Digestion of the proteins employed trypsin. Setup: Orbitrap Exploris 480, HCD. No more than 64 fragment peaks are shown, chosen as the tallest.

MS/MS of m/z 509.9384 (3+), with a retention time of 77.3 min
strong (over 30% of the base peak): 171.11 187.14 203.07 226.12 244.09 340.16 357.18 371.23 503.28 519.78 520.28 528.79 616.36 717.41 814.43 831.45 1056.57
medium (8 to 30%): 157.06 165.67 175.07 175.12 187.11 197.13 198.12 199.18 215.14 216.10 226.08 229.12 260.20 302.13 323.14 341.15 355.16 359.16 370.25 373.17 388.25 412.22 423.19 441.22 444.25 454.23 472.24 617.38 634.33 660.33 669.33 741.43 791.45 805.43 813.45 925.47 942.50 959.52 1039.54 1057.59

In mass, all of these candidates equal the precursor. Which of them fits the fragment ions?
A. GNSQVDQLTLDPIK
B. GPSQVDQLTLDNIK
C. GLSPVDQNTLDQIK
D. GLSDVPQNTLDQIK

GLSDVPQNTLDQIK, listed as D. Matches (b and y ions) = 1 for A, 2 for B, 8 for C and 12 for D.

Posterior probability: 99%
Peaks accounted for: 171.11 = b(2), 226.12 = internal PQ, 503.28 = y(4), 831.45 = y(7), 528.79 = y(9)(2+), 616.36 = y(5), 187.14 = internal TL-CO, 520.28 = y(9)-NH3(2+), 203.07 = internal SD, 1056.57 = y(9), 357.18 = internal LDQ, 244.09 = internal DQ, 519.78 = y(9)-H2O(2+), 340.16 = internal PQN, 371.23 = y(3)-NH3, 717.41 = y(6), 814.43 = y(7)-NH3, 388.25 = y(3), 454.23 = b(5)-H2O, 260.20 = y(2), 472.24 = b(5), 942.50 = y(8)-NH3, 373.17 = b(4), 215.14 = internal TL, 198.12 = internal PQ-CO, 959.52 = y(8), 216.10 = internal NT, 370.25 = y(3)-H2O, 1039.54 = y(9)-NH3, 302.13 = internal SDV, 444.25 = a(5), 355.16 = b(4)-H2O, 197.13 = internal VP, 175.07 = internal SD-CO, 813.45 = y(7)-H2O, 229.12 = internal LD